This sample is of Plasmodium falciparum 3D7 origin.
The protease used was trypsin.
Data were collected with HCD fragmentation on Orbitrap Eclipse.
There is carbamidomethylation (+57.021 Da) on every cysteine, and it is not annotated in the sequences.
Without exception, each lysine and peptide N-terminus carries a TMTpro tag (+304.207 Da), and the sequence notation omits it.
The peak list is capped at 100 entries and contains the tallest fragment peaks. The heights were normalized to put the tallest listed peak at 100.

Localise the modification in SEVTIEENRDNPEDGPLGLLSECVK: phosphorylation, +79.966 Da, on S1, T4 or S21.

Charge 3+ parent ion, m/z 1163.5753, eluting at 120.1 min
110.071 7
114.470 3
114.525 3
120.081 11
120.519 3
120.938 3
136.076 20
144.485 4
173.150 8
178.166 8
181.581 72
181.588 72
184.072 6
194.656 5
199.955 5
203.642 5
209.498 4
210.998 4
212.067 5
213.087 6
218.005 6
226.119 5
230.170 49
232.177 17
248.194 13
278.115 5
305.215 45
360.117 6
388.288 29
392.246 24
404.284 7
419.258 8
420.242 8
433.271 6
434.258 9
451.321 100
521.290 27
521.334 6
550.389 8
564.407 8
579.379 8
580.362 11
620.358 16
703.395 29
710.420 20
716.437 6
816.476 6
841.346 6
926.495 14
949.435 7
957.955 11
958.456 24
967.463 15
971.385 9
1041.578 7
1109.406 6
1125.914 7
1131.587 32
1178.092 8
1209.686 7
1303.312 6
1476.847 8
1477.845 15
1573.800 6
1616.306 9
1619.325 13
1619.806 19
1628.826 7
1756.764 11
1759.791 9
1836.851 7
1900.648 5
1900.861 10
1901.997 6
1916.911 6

Result: site T4, SEVT[+79.9663]IEENRDNPEDGPLGLLSECVK. A modification at T4 accounts for b1+ at 392.246, b2+ at 521.290 and b3+ at 620.358, whereas one at S1 does not. Supporting ion data: y5+ at 926.495, b13++ at 949.435 and y11+ at 1476.847. Fit: T4, not S21.

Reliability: 99%
What each peak is: 451.321: y1+, 550.389: y2+, 710.420: y3+, 926.495: y5+, 1209.686: y8+, 1476.847: y11+, 392.246: b1+, 521.290: b2+, 620.358: b3+, 949.435: b13++, 703.395: b4-H3PO4+, 816.476: b5-H3PO4+, 957.955: b14-H3PO4++, 305.215: intact tag, 958.456: b14-H3PO4++ isotope, 1477.845: y11+ isotope